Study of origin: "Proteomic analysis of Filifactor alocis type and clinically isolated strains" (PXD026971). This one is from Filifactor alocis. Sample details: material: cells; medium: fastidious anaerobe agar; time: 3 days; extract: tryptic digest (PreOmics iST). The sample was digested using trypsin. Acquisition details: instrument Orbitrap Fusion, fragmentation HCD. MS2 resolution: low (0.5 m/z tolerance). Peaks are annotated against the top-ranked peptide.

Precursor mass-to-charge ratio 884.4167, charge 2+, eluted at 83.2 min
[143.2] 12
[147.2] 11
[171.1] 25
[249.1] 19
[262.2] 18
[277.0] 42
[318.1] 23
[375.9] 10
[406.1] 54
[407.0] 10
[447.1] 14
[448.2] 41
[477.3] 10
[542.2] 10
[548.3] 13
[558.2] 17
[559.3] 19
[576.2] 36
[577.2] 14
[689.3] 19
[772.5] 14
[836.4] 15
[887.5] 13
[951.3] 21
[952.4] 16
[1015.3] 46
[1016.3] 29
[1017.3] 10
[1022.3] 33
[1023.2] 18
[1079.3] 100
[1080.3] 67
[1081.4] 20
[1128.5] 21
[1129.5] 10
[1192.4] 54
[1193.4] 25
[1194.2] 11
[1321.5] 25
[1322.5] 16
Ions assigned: 147.2 is y1, 262.2 is y2, 448.2 is y3, 836.4 is y6, 951.3 is y7, 1022.3 is y8, 1079.3 is y9, 1192.4 is y10, 1321.5 is y11, 171.1 is b2, 318.1 is b3, 447.1 is b4, 143.2 is a2, 548.3 is a5, 558.2 is b5-H2O or y4-H2O, 576.2 is y4 or b5, 689.3 is y5 or b6, 952.4 is y7 13C, 1023.2 is y8 13C, 1080.3 is y9 13C, 1193.4 is y10 13C, 1322.5 is y11 13C
Ranked matches:
1) AVFEELGADM[Oxidation]IQWDK	almost certain, 99%
Monoisotopic mass: 1766.8185 Da
Intensity explained: 63%
Bond coverage: 11 of 14
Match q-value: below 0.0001
Protein match: Copper amine oxidase domain protein (HMPREF0389_01566, D6GTX6)
Position in protein: 53-67
Protein's organism: Filifactor alocis
Observed mass: 1766.819 Da
Order taken from the database: A1-V2, M10-Q12